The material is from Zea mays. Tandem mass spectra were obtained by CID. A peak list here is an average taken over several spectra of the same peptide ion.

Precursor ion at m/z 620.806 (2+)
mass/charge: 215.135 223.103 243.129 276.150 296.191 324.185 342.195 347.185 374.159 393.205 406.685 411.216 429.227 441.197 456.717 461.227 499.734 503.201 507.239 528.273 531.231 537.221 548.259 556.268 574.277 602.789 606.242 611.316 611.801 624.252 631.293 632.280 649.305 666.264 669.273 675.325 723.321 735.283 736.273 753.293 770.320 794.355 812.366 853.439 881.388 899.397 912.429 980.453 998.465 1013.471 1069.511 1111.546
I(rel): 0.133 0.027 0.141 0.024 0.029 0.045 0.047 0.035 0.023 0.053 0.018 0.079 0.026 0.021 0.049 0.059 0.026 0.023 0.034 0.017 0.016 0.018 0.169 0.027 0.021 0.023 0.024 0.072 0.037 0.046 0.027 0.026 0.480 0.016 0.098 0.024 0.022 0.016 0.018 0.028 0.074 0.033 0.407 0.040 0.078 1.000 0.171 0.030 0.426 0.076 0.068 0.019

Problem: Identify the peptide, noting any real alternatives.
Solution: ELVSYTSNAEK, almost certain, 99%

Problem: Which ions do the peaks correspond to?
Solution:
215.14 a(2)+
243.13 b(2)+
276.15 y(2)+
324.19 b(3)-H2O+
342.20 b(3)+
347.19 y(3)+
374.16 int(TSNA)
406.69 y(7)++
411.22 b(4)-H2O+
429.23 b(4)+
441.20 y(8)-H2O++
461.23 y(4)+
499.73 y(9)++
531.23 y(5)-NH3+
548.26 y(5)+
556.27 y(10)++
574.28 b(5)-H2O+
631.29 y(6)-H2O+
632.28 y(6)-NH3+
649.31 y(6)+
675.33 b(6)-H2O+
794.36 y(7)-H2O+
812.37 y(7)+
881.39 y(8)-H2O+
899.40 y(8)+
980.45 y(9)-H2O+
998.47 y(9)+
1111.55 y(10)+

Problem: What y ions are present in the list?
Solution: y2, y3, y4, y5, y6, y7, y8, y9 and y10.

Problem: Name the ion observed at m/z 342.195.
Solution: At m/z 342.195 the ion is b(3)+, which denotes the first 3 residues (ELV), charge 1+.

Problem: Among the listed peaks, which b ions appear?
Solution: b2, b3 and b4.